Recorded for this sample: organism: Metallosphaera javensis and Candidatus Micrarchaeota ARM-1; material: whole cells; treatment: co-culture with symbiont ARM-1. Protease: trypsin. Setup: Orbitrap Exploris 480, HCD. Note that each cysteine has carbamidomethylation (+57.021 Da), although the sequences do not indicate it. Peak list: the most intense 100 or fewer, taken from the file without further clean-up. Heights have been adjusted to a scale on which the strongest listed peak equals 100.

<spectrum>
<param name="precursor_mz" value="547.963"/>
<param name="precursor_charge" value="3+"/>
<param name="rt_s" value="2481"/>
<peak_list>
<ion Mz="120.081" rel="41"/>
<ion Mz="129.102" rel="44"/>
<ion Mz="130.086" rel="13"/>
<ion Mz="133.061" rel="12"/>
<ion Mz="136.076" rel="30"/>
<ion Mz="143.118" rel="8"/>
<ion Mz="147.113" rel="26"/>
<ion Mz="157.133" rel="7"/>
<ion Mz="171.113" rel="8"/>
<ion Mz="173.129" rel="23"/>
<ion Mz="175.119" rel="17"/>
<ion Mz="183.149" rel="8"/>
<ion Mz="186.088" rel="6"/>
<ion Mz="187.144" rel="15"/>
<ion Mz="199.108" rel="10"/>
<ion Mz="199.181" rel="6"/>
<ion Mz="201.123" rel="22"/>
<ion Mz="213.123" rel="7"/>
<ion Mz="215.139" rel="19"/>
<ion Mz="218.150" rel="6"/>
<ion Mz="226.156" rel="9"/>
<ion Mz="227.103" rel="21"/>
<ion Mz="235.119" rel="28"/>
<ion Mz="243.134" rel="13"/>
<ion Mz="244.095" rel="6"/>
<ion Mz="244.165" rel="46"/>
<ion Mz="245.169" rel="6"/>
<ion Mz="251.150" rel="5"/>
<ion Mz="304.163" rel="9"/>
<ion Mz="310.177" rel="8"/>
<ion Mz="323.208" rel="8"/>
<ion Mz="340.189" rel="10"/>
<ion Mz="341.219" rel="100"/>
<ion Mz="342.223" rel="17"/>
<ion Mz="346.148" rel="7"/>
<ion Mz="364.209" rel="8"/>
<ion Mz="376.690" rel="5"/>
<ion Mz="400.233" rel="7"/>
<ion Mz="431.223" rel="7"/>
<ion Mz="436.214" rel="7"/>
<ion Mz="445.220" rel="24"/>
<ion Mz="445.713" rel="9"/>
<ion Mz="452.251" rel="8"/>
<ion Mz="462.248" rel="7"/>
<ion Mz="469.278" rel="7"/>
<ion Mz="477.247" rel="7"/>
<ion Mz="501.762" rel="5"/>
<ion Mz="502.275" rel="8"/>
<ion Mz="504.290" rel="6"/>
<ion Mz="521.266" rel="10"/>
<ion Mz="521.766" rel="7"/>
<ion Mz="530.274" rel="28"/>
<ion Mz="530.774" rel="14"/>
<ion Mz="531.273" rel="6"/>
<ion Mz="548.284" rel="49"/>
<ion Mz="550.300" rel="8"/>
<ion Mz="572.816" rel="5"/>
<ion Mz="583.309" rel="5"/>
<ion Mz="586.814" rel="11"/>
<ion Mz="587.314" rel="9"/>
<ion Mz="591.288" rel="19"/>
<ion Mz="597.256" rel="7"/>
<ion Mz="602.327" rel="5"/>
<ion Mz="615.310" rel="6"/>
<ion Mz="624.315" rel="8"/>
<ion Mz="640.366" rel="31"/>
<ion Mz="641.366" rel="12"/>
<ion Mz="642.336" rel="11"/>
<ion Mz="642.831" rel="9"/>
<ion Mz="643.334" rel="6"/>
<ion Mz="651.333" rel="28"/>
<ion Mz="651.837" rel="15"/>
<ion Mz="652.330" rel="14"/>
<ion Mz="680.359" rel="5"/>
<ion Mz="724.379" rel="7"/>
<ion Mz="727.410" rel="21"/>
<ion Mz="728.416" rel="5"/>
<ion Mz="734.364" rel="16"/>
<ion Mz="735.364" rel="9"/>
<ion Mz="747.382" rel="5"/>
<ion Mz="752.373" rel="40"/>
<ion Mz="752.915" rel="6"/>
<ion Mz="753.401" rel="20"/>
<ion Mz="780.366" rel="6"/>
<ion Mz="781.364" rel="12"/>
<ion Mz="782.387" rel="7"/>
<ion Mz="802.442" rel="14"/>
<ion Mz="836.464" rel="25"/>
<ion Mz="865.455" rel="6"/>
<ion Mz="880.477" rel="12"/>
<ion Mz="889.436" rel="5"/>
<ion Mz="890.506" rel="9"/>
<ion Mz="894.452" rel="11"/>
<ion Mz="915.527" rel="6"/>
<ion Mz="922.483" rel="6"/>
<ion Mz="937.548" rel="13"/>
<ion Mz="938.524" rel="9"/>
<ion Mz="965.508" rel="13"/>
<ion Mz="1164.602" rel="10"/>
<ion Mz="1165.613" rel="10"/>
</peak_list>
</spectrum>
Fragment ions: [(341.219, "y3"), (244.165, "y2"), (129.102, "y1-H2O"), (120.081, "immonium F"), (752.373, "b6"), (640.366, "y6"), (530.274, "b9(2+)"), (235.119, "b2"), (651.333, "b11(2+)"), (147.113, "y1"), (445.220, "b7(2+)"), (227.103, "internal PE"), (215.139, "internal EL-CO"), (342.223, "y3 13C"), (734.364, "b6-H2O"), (651.837, "b11(2+) 13C"), (530.774, "b9(2+) 13C"), (130.086, "y1-NH3"), (243.134, "internal EL"), (641.366, "y6 13C"), (642.336, "b11-H2O(2+)"), (586.814, "b10(2+)"), (521.266, "b9-H2O(2+)"), (199.108, "internal PE-CO"), (340.189, "internal PEL"), (226.156, "y2-H2O"), (587.314, "b10(2+) 13C"), (890.506, "y8"), (642.831, "b11-H2O(2+) 13C"), (735.364, "b6-H2O 13C"), (502.275, "y13(3+)"), (452.251, "y4-H2O"), (624.315, "b5"), (323.208, "y3-H2O"), (171.113, "y3(2+)"), (436.214, "b7-H2O(2+)"), (724.379, "a6"), (346.148, "b3-H2O"), (477.247, "b4"), (521.766, "b9-H2O(2+) 13C"), (643.334, "b11-H2O(2+) 13C2"), (752.915, "y13(2+)"), (245.169, "y2 13C"), (615.310, "internal PELFQ"), (531.273, "b9(2+) 13C2"), (889.436, "b7"), (501.762, "b8(2+)"), (376.690, "b6(2+)"), (251.150, "internal HL")]
Suggested sequence: HPELFQHLGIEPPK
Estimated confidence: 99%
Other possibilities: none close
Modifications: none
Monoisotopic mass: 1640.8675 Da
Intensity explained: 58%
Bond coverage: 12 of 13
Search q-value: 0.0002
Measured neutral mass: 1640.867 Da